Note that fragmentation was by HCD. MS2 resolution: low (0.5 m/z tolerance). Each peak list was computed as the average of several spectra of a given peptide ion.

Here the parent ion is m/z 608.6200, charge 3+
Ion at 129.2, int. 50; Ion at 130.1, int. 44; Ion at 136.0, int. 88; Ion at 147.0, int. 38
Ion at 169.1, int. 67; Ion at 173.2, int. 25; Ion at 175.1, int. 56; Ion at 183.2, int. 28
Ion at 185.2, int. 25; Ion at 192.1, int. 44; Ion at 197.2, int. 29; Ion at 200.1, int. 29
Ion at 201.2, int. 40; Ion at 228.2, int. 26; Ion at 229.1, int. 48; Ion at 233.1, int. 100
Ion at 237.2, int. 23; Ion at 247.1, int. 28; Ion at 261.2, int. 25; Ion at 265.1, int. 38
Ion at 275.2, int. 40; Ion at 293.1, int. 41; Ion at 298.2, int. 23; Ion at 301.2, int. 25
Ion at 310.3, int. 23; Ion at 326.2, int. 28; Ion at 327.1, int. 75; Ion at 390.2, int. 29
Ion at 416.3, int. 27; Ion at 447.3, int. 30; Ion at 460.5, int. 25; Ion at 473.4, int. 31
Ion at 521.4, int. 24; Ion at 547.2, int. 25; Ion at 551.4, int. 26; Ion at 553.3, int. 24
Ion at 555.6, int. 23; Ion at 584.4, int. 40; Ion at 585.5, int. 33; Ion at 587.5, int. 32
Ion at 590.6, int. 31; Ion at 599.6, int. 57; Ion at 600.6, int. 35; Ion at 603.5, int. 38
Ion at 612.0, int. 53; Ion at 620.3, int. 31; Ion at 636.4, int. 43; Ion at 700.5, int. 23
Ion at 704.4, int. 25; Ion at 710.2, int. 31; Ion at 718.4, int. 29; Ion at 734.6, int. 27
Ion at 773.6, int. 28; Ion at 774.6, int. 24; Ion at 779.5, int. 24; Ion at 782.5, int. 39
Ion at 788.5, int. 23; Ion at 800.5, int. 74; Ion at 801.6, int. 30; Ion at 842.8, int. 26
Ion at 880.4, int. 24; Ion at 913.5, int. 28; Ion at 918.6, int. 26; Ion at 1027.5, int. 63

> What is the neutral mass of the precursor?
1822.838 Da, calculated as (m/z − 1.00728) × 3.

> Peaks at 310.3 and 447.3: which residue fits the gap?
The residue mass of histidine (H) is 137.1, which matches the gap of 137.0.

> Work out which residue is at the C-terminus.
Residue: lysine (K).

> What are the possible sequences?
M[Oxidation]IEYMINITDHHYK
Match confidence: 0.99

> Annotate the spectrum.
129.2	y(1)-H2O
136.0	imm(Y)
147.0	y(1)
233.1	a(2)
261.2	b(2)
310.3	y(2)
390.2	b(3)
447.3	y(3)
553.3	b(4)
584.4	y(4)
612.0	b(10)-H2O 2+
636.4	y(10) 2+
779.5	b(6)-H2O
782.5	y(12) 2+
800.5	y(6)
801.6	y(6) iso1
913.5	y(7)
1027.5	y(8)